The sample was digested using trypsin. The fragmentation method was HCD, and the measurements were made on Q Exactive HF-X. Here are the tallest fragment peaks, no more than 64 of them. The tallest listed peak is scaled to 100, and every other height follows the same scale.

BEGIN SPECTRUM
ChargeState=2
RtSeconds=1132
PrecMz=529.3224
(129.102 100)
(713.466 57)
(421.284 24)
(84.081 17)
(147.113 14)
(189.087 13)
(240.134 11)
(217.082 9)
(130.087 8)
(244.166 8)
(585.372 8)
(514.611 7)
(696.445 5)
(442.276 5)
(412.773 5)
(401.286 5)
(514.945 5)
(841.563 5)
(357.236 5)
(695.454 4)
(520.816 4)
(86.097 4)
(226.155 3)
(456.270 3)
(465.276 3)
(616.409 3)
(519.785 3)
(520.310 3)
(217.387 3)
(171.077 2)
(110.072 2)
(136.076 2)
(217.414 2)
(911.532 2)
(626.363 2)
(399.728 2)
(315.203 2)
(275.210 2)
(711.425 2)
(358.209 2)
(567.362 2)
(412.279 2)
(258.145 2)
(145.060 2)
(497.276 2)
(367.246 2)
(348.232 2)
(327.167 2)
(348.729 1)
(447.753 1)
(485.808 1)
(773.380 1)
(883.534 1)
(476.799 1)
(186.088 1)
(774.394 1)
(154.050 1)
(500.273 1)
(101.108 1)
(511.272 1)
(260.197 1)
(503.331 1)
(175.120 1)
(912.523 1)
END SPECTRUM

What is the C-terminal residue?
Lysine (K)

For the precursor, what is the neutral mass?
1056.630 Da, which is the difference m/z − 1.00728 multiplied by 2.

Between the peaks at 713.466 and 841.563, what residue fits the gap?
A gap of 128.097 fits lysine (K), residue mass 128.095.

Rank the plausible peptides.
SEKPLRSIK
Match confidence: confident
Runners-up: none

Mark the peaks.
[(84.081, "K-17 immonium"), (86.097, "L/I immonium"), (101.108, "K immonium"), (129.102, "y1-18"), (130.087, "y1-17"), (147.113, "y1"), (189.087, "a2"), (217.082, "b2"), (226.155, "internal-KP"), (240.134, "internal-EK-18"), (258.145, "internal-EK"), (260.197, "y2"), (327.167, "b3-18"), (348.232, "y6-18(2+)"), (357.236, "y6(2+)"), (367.246, "internal-PLR"), (399.728, "b7(2+)"), (412.279, "y7-18(2+)"), (412.773, "y7-17(2+)"), (421.284, "y7(2+)"), (447.753, "b8-17(2+)"), (456.270, "b8(2+)"), (476.799, "y8-18(2+)"), (485.808, "y8(2+)"), (503.331, "y4"), (567.362, "internal-PLRSI"), (616.409, "y5"), (695.454, "y6-18"), (696.445, "y6-17"), (713.466, "y6"), (841.563, "y7"), (883.534, "a8"), (911.532, "b8")]

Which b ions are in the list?
b2, b7 and b8.

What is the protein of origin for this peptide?
Eukaryotic translation initiation factor 3 subunit D (Eif3d, O70194), residues 213 to 221.

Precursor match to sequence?
The calculated m/z comes out at 529.3218, for an error of +1.0 ppm.

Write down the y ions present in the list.
y1, y2, y4, y5, y6, y7 and y8.